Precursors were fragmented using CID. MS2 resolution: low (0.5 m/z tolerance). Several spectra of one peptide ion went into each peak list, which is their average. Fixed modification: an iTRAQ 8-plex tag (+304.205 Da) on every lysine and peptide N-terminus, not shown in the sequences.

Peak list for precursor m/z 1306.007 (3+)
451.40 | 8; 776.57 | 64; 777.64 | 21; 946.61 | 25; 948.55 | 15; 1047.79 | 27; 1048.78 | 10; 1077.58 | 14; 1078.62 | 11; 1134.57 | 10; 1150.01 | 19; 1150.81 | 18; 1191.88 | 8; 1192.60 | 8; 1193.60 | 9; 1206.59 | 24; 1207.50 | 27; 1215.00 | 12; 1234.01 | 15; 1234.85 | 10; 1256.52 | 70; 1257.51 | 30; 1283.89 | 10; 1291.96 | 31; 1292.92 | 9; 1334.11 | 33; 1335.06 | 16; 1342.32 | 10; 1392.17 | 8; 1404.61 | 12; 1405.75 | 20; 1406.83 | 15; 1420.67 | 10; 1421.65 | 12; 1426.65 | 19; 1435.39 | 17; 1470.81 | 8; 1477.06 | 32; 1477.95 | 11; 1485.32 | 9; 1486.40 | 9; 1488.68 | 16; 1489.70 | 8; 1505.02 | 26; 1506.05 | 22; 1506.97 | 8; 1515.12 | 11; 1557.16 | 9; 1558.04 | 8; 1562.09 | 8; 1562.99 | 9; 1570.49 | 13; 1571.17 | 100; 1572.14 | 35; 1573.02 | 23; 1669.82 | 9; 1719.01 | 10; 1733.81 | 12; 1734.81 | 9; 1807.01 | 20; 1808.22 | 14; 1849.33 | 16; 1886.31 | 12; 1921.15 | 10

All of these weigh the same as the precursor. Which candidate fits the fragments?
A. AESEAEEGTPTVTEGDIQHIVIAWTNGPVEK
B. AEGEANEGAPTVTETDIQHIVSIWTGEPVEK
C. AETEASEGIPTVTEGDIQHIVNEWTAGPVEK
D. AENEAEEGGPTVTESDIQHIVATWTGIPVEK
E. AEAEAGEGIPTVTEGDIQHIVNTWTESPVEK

Select D (AENEAEEGGPTVTESDIQHIVATWTGIPVEK).

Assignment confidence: 99%
Annotated peaks: y1 = 451.40, y4 = 776.57, y4+i = 777.64, y6 = 946.61, b6 = 948.55, y7 = 1047.79, y7+i = 1048.78, b7 = 1077.58, b7+i = 1078.62, b8 = 1134.57, b19²⁺ = 1150.01, b9 = 1191.88, b20²⁺ = 1206.59, y19²⁺ = 1215.00, y8 = 1234.01, y8+i = 1234.85, b21²⁺ = 1256.52, b22²⁺ = 1291.96, b23²⁺ = 1342.32, y23²⁺ = 1392.17, y10 = 1405.75, y10+i = 1406.83, y24²⁺ = 1420.67, b24²⁺ = 1435.39, b12-H2O = 1470.81, b25-H2O²⁺ = 1477.06, b12 = 1488.68, b12+i = 1489.70, y11 = 1505.02, y11+i = 1506.05, b27-H2O²⁺ = 1562.09, b27²⁺ = 1571.17, b14 = 1719.01, b30²⁺ = 1733.81